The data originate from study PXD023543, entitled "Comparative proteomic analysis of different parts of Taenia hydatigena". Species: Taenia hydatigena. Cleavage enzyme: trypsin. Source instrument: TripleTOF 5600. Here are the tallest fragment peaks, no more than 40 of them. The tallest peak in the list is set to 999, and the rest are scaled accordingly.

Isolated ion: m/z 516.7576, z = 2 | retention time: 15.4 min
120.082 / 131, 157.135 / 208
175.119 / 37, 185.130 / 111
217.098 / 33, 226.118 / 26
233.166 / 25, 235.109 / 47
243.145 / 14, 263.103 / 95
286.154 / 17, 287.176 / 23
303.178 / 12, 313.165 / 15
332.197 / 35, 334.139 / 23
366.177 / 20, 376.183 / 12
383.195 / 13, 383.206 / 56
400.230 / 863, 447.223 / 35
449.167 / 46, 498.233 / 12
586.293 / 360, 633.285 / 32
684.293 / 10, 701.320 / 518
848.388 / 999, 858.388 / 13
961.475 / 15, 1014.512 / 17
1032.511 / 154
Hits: {"ALFDADPQR": 0.99}
Modified residues: none; Formula: C45H69N13O15; Calculated mass: 1031.5036 Da; Intensity explained: 96%; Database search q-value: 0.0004; Protein match: Glucose-6-phosphate isomerase (TASK_LOCUS6035, A0A158R8S6); Position in protein: 20-28; Order not fixed by the main ion series: A5-D6
Ions assigned: y7 = 848.388, y3 = 400.230, y6 = 701.320, y5 = 586.293, a2 = 157.135, p = 1032.511, F immonium = 120.082, b2 = 185.130, internal FD = 263.103, y3-NH3 = 383.206, internal FD-CO = 235.109, internal FDAD = 449.167, y1 = 175.119, b3 = 332.197, b4 = 447.223, b6 = 633.285, internal PQ = 226.118, internal FDA = 334.139, y2-NH3 = 286.154, y8 = 961.475, b8 = 858.388, internal LFD = 376.183, y2 = 303.178, y4-NH3 = 498.233, y6-NH3 = 684.293